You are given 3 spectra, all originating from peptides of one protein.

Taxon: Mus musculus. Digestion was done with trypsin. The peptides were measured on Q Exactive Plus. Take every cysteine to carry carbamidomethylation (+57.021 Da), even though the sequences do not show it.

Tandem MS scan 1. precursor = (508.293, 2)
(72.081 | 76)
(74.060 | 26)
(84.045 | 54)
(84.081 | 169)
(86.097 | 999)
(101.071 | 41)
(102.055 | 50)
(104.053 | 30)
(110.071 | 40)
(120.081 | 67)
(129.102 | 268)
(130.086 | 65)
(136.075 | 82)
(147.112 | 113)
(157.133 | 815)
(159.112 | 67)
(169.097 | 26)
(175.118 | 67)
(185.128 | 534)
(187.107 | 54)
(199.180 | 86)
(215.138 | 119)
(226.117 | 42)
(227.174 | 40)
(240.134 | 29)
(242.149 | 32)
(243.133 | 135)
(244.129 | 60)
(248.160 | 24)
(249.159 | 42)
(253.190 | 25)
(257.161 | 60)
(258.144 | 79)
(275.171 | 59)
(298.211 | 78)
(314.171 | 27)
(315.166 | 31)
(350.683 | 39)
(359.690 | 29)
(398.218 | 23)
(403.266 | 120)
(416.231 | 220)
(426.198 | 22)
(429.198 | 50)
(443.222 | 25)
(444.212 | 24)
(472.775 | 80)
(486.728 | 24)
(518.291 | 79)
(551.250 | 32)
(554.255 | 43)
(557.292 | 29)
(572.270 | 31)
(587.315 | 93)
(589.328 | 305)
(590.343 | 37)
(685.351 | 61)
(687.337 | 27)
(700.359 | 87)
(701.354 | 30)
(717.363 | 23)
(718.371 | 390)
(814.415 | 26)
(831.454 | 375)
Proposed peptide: ALLEADKQK, probability 99%
Fragment assignments: 84.05 imm(E-H2O), 84.08 imm(K-NH3), 86.10 imm(L/I), 101.07 imm(Q), 102.06 imm(E), 129.10 y1-H2O+, 130.09 y1-NH3+, 147.11 y1+, 157.13 a2+, 185.13 b2+, 199.18 internal LL-CO, 215.14 internal LE-CO, 227.17 internal LL, 243.13 internal LE, 244.13 internal DK, 257.16 y2-H2O+, 258.14 y2-NH3+, 275.17 y2+, 298.21 b3+, 314.17 internal LEA, 315.17 internal ADK, 350.68 y6-H2O++, 359.69 y6++, 403.27 y3+, 416.23 y7++, 429.20 internal LEAD, 443.22 internal ADKQ, 472.78 y8++, 518.29 y4+, 589.33 y5+, 700.36 y6-H2O+, 718.37 y6+, 831.45 y7+

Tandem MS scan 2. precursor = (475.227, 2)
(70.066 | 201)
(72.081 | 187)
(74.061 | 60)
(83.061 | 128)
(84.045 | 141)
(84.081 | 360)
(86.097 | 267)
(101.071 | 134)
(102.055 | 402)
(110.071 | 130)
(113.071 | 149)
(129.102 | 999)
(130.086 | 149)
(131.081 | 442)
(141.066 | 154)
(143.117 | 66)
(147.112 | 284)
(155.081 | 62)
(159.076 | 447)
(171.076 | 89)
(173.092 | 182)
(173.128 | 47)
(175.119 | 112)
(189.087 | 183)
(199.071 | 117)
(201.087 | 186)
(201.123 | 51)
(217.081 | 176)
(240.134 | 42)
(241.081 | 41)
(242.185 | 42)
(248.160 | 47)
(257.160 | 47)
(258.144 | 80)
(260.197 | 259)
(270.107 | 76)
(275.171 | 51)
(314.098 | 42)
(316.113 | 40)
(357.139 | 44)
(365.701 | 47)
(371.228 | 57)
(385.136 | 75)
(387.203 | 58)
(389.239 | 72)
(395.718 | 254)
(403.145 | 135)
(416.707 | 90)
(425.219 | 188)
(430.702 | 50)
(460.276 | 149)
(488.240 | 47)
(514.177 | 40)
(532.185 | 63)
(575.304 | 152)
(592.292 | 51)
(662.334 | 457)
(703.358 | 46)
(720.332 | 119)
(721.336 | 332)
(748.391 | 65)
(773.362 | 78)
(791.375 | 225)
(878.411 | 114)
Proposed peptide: ASESDAEIK, probability 99%
Fragment assignments: 84.05 imm(E-H2O), 84.08 imm(K-NH3), 86.10 imm(L/I), 102.06 imm(E), 129.10 y1-H2O+, 130.09 y1-NH3+, 131.08 a2+, 141.07 b2-H2O+, 147.11 y1+, 159.08 b2+, 242.19 y2-H2O+, 260.20 y2+, 270.11 b3-H2O+, 316.11 internal DAE, 357.14 b4-H2O+, 371.23 y3-H2O+, 389.24 y3+, 403.15 internal ESDA, 430.70 y8-H2O++, 460.28 y4+, 575.30 y5+, 662.33 y6+, 773.36 y7-H2O+, 791.38 y7+, 878.41 y8+

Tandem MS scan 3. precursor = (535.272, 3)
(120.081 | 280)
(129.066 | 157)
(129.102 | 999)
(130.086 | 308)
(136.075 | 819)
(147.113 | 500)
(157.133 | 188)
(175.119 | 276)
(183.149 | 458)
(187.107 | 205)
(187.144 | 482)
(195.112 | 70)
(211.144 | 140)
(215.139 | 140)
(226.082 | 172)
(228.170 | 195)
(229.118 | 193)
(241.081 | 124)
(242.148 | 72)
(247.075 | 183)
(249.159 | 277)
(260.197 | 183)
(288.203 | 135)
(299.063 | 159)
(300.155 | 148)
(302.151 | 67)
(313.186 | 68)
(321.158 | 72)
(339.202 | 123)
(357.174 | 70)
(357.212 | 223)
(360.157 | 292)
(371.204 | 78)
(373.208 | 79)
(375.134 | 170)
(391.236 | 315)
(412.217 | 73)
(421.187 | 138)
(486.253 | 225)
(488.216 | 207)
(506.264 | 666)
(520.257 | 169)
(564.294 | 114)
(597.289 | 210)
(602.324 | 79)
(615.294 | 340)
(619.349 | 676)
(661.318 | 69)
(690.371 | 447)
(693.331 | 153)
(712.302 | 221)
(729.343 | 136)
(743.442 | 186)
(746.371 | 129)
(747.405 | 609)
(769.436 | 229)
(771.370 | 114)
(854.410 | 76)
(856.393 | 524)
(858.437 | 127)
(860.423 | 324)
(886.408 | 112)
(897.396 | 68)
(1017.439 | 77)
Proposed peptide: KVEEENQGAIDMIK, probability 99%
Fragment assignments: 129.10 y1-H2O+, 130.09 y1-NH3+, 147.11 y1+, 211.14 b2-NH3+, 228.17 b2+, 242.15 internal GAI, 260.20 y2+, 300.16 internal AID, 339.20 b3-H2O+, 357.17 internal GAID, 357.21 b3+, 360.16 internal IDM, 391.24 y3+, 486.25 b4+, 506.26 y4+, 597.29 b5-H2O+, 602.32 y5-NH3+, 615.29 b5+, 619.35 y5+, 729.34 b6+, 747.41 y7+, 858.44 y8-NH3+, 897.40 b8-NH3+

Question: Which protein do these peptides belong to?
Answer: Cytospin-B (Specc1, Q5SXY1).

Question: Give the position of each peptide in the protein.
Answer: KVEEENQGAIDMIK (496-509), ALLEADKQK (555-563), ASESDAEIK (651-659).

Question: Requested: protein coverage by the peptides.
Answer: Out of 1067 residues, 32; that is 3%.